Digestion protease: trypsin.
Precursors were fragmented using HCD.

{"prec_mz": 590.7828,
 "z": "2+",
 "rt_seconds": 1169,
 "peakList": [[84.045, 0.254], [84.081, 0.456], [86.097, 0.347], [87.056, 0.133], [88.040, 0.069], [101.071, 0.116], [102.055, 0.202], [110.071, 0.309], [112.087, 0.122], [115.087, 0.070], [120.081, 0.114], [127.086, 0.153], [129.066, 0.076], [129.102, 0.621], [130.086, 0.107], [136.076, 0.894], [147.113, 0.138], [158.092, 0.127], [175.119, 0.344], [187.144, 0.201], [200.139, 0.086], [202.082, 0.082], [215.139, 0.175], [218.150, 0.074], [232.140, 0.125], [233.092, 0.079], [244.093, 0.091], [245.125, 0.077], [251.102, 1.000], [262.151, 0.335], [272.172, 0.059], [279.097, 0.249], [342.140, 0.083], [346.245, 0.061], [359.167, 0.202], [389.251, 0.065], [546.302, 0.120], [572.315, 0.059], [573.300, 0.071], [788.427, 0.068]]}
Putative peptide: no peptide assigned
Measured neutral mass: 1179.551 Da